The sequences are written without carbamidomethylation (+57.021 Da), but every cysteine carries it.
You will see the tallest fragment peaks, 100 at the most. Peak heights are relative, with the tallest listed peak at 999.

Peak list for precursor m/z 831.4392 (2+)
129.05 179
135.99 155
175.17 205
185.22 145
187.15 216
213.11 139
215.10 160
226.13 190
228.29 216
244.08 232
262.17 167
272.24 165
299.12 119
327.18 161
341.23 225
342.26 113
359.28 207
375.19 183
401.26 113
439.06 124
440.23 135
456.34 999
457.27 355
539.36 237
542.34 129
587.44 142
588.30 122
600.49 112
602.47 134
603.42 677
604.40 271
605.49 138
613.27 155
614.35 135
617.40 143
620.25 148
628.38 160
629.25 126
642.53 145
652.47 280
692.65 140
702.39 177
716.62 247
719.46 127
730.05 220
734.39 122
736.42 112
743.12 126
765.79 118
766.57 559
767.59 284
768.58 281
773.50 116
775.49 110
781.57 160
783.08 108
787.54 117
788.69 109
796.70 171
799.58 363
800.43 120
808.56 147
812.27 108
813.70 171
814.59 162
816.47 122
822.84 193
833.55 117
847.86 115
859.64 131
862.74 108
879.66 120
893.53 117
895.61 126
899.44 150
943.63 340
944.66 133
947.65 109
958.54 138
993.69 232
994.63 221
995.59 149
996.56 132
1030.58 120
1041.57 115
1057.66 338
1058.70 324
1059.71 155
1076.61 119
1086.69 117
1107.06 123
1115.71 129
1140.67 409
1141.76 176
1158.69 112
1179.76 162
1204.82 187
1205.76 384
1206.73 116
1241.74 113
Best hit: ITGSVM[Oxidation]NINIM[Oxidation]PALR
Conf.: near certain, 99%
Mods: oxidation on M6 and oxidation on M11; Elemental formula: C70H124N20O22S2; Monoisotopic mass: 1660.8640 Da; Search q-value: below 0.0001; Protein match: Phosphatidylserine decarboxylase proenzyme, mitochondrial (TGME49_225550, S8F0R8); Residues: 140-154; Protein's organism: Toxoplasma gondii; Order taken from the database: I1-T2, I8-N9, P12-L14
Peak assignments:
y1 175.17
a2 187.15
b2 215.10
b3 272.24
b4-H2O 341.23
b4 or y3 359.28
b5-H2O 440.23
y4 456.34
y4+i 457.27
b6-H2O 587.44
y5 603.42
y5+i 604.40
y11^2 652.47
b7-NH3 702.39
y6 716.62
b7 719.46
y8 943.63
y8+i 944.66
b10-H2O 1041.57
y9 1057.66
y10 1204.82

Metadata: Species of origin: Toxoplasma gondii. Digested with trypsin. Which instrument? Orbitrap Eclipse. The fragment scans are low resolution (about ±0.5 m/z).